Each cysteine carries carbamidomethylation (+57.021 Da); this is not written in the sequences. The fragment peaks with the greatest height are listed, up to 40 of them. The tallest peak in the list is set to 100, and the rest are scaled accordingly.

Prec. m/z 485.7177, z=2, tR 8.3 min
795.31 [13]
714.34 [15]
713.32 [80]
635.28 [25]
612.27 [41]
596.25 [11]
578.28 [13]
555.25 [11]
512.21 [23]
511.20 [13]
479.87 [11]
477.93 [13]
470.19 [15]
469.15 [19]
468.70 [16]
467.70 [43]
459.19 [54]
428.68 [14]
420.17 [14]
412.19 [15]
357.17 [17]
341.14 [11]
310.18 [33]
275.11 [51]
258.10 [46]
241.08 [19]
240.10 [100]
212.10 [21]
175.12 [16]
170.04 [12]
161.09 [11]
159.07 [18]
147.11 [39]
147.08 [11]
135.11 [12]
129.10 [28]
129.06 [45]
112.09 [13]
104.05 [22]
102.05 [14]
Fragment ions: 240.10: b2-H2O, 713.32: y6, 258.10: b2, 612.27: y5, 147.11: y1, 310.18: y2, 129.10: y1-H2O, 512.21: b5-H2O, 104.05: imm M, 241.08: b2-NH3, 357.17: y6++, 412.19: y7-H2O++, 102.05: a1, 341.14: b3-H2O, 555.25: y4
Possible peptides:
1) EQTGNMYK (prob. 0.99)
Modified residues: none | Elemental formula: C40H63N11O15S | Calculated mass: 969.4226 Da | Precursor mass error: -1.8 ppm | Matched intensity: 50% | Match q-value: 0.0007 | Source protein: ERBB-3 BINDING PROTEIN 1 (L484_012024, W9R290) | Observed mass: 969.421 Da | Residues the ladder does not order: E1-Q2, N5-M6

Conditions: The sample was obtained from Morus alba. Conditions of this sample: material: suspension culture cells; extract: total protein, phenol extraction, tryptic digest. The proteins had been digested by trypsin. Acquired on 6550 iFunnel Q-TOF LC/MS with CID.